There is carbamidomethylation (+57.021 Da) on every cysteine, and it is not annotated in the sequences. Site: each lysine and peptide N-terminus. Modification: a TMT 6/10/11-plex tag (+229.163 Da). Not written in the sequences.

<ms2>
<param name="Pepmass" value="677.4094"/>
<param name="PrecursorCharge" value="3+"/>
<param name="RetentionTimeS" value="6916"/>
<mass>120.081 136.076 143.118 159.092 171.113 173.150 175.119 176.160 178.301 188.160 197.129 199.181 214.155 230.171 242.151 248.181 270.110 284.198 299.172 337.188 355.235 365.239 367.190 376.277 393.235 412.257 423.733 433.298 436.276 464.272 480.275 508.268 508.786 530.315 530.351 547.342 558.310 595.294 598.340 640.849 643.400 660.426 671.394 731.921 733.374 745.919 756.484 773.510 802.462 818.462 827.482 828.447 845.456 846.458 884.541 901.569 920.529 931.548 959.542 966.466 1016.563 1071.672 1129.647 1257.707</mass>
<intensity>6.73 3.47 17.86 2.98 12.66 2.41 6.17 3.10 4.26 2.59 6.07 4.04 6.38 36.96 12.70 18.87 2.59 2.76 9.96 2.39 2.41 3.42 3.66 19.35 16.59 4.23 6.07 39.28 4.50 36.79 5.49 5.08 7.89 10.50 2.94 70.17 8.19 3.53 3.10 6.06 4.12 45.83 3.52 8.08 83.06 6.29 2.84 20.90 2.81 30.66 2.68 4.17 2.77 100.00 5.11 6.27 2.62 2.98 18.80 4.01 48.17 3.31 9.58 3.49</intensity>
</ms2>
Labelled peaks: 376.277 is y1+ +K | 433.298 is y2+ +G | 547.342 is y3+ +N | 660.426 is y4+ +I | 773.510 is y5+ +L | 901.569 is y6+ +Q | 1071.672 is y8+ +GL | 393.235 is b1+ +Y | 464.272 is b2+ +A | 733.374 is b5+ +PDG | 846.458 is b6+ +I | 959.542 is b7+ +I | 1016.563 is b8+ +G | 1129.647 is b9+ +L | 1257.707 is b10+ +Q | 530.315 is y3-NH3+ | 643.400 is y4-NH3+ | 756.484 is y5-NH3+ | 884.541 is y6-NH3+ | 828.447 is b6-H2O+ | 365.239 is a1+ | 436.276 is a2+ | 818.462 is a6+ | 931.548 is a7+ | 143.118 is int(GI-CO) | 171.113 is int(GI) | 214.155 is int(LQ-CO) | 242.151 is int(LQ) | 270.110 is int(PDG) | 284.198 is int(GII) | 299.172 is int(GLQ) | 355.235 is int(LQL) | 412.257 is int(IGLQ) | 136.076 is imm Y | 230.171 is whole tag
Shortlist:
* YAPDGIIGLQLINGK	99%
Modified residues: only the fixed ones
Elemental formula: C88[13C]8H158N20[15N]2O25
Precursor mass error: +4.2 ppm
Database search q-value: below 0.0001
From protein: Glutamate receptor ionotropic, NMDA 1 (Grin1, P35438)
Organism: Mus musculus
Precursor neutral mass: 2029.206 Da
Residues the ladder does not order: P3-G5

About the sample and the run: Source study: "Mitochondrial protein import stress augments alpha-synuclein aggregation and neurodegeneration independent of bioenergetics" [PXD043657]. The sample comes from Mus musculus. Sample conditions: material: spinal cord, Triton X-100 insoluble fraction; extract: 0.5% Triton X-100 insoluble fraction. For digestion, trypsin was used. Note that the instrument was Orbitrap Fusion Lumos.